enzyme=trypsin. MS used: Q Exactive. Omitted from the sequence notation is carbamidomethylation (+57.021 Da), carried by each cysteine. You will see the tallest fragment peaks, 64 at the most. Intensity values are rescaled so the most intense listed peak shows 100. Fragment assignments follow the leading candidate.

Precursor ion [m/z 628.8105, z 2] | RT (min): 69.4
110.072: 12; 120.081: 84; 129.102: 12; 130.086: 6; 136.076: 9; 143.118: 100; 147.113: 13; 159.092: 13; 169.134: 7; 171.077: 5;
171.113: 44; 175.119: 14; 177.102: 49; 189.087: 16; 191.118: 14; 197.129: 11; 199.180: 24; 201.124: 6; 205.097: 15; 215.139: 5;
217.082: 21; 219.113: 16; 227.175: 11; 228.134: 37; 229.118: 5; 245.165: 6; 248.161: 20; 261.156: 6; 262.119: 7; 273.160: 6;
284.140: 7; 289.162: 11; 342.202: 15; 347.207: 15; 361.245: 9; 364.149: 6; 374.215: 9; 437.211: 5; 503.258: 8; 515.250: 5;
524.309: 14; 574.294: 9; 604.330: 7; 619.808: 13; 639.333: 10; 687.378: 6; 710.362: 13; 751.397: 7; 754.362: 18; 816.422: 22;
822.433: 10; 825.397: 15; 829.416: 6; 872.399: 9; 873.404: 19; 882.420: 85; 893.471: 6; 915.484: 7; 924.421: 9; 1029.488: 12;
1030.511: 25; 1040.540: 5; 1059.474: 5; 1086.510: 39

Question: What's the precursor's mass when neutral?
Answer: Computed: 1255.606 Da. Method: (m/z − 1.00728) × 2.

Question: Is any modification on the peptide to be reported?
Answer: No, there is none to report.

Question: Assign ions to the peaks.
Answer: 143.118 (a2); 882.420 (y8); 120.081 (immonium F); 177.102 (internal GF-CO); 171.113 (b2); 1086.510 (y10); 228.134 (b3); 248.161 (y2); 754.362 (y6); 825.397 (y7); 205.097 (internal GF); 524.309 (y4); 619.808 (prec-H2O++); 147.113 (y1); 129.102 (y1-H2O); 1029.488 (y9); 197.129 (internal LT-H2O); 639.333 (y5); 136.076 (immonium Y); 361.245 (y3); 503.258 (b6); 262.119 (internal GFG); 130.086 (y1-NH3); 215.139 (internal LT); 515.250 (y9++)

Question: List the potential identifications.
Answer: GLGFGADDYLTK - 99%

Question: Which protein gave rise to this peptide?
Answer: Cell cycle response regulator CtrA (LMG27198_16220, A0A9W6LRH8, Methylocystis echinoides), residues 90 to 101 (not unique: other genes encoding it, 1).

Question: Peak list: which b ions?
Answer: b2, b3 and b6.